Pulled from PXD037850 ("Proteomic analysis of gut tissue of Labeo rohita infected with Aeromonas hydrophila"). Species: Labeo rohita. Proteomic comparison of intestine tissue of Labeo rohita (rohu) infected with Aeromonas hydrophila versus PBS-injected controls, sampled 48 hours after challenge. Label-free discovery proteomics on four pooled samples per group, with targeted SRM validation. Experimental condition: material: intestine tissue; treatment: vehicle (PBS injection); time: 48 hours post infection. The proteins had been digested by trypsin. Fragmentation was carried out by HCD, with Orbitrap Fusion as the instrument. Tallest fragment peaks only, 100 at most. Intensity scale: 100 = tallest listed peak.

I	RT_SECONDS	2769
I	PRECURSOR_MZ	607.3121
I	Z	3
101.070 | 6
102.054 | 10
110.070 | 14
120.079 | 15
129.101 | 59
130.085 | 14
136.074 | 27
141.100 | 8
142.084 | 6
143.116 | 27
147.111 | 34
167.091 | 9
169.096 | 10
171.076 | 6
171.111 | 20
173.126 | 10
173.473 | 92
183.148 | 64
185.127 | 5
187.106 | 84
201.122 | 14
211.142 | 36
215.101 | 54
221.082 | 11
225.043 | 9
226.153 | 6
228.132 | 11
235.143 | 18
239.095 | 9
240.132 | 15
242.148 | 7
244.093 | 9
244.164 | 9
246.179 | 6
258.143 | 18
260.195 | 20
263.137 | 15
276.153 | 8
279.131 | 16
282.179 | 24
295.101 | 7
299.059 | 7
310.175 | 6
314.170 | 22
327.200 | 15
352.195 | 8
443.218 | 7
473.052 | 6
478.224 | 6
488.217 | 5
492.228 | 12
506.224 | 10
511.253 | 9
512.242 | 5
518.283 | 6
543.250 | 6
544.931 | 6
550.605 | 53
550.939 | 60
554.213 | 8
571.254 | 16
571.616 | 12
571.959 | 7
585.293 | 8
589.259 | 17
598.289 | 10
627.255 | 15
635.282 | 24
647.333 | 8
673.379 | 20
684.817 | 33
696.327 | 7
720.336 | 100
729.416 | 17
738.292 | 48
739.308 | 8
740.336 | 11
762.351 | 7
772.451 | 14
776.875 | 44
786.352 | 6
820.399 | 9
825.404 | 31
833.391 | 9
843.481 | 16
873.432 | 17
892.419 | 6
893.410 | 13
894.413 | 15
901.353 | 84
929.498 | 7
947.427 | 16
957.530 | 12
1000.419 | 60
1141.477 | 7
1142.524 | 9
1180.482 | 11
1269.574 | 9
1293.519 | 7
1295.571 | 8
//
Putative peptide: VAPLAVGAH[+57.0215]NADEEELK
Conf.: 90%
Lower-ranked matches: nothing close
Modified residues: carbamidomethylation on H9; Calculated mass: 1818.9112 Da; Precursor error: +1.8 ppm; Bond coverage: 13 of 16; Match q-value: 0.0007; Measured neutral mass: 1818.914 Da
Interpreted peaks:
147.111: y1 +K
260.195: y2 +L
518.283: y4 +EE
647.333: y5 +E
762.351: y6 +D
833.391: y7 +A
947.427: y8 +N
571.254: y9 2+ +H[+57.0215]
1269.574: y11 +GA
635.282: y11 2+
684.817: y12 2+ +V
720.336: y13 2+ +A
776.875: y14 2+ +L
825.404: y15 2+ +P
550.605: y15 3+
171.111: b2 +VA
129.101: y1-H2O
130.085: y1-NH3
143.116: a2
228.132: internal AVG
282.179: internal APL
102.054: imm E
110.070: imm H
550.939: y15 3+ M+1